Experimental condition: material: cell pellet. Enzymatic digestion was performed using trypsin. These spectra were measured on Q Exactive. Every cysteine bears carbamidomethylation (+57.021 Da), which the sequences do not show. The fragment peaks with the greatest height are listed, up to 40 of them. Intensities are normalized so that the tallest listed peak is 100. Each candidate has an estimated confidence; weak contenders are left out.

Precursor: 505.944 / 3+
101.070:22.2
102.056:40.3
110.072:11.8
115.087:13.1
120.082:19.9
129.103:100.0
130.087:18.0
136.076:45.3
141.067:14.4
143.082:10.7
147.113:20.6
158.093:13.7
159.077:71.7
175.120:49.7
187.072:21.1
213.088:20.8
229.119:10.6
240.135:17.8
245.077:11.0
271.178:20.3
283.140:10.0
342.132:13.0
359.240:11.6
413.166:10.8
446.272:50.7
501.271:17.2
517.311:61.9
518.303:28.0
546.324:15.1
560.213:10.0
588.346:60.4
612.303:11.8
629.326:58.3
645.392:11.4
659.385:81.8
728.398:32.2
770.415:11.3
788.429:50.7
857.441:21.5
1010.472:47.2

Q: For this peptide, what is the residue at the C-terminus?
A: Arginine [R].

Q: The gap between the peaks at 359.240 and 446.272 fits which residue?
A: The two peaks differ by 87.032; this matches serine (S), residue mass 87.032.

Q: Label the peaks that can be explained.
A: 175.120 = y1; 359.240 = y3; 446.272 = y4; 517.311 = y5; 588.346 = y6; 659.385 = y7; 788.429 = y8; 271.178 = b3; 501.271 = b5; 629.326 = b6; 728.398 = b7; 857.441 = b8; 158.093 = y1-NH3; 770.415 = y8-H2O; 612.303 = b6-NH3; 115.087 = AA-CO internal; 141.067 = AS-H2O internal; 143.082 = AA internal; 159.077 = AS internal; 229.119 = VE internal; 101.070 = imm Q; 102.056 = imm E

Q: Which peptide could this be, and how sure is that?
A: KAATEQVEAAASALR
Estimated confidence: almost certain, 99%
Lower-ranked matches: -